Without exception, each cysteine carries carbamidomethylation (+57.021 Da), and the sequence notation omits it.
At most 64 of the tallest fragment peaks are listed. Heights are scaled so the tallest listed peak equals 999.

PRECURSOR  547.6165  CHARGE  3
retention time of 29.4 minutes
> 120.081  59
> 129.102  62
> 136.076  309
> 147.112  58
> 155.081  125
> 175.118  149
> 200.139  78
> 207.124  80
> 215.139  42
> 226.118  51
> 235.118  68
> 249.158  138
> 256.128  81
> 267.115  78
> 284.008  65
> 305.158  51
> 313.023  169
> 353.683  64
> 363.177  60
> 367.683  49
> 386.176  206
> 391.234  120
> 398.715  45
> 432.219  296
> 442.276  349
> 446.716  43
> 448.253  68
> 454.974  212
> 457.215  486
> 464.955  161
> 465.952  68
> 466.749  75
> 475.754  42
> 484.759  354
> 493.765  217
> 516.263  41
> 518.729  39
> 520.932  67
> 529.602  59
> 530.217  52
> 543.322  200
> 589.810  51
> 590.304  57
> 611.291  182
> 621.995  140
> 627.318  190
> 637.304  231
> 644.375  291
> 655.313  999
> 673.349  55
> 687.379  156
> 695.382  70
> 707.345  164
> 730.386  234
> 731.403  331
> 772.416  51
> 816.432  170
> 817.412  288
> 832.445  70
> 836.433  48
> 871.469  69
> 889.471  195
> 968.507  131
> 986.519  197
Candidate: RNDAPTPGTSTTPGLR (0.99)
Modified residues: none; Chemical formula: C67H113N23O25; Share of listed intensity explained: 52%; Protein match: Transducin-like enhancer protein 3 (TLE3, Q04726); Protein positions: 323-338; Protein's organism: Homo sapiens
Fragment annotation:
m/z 155.081: int(PG)
m/z 175.118: y1
m/z 256.128: int(TPG)
m/z 367.683: b7-H2O++
m/z 386.176: b3
m/z 442.276: y4
m/z 446.716: b9-H2O++
m/z 457.215: b4
m/z 484.759: y10-H2O++
m/z 493.765: y10++
m/z 543.322: y5
m/z 627.318: a6
m/z 637.304: b6-H2O
m/z 644.375: y6
m/z 655.313: b6
m/z 731.403: y7
m/z 832.445: y8
m/z 889.471: y9
m/z 968.507: y10-H2O
m/z 986.519: y10

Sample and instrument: Taxonomy: Homo sapiens. Fragmentation was carried out by HCD.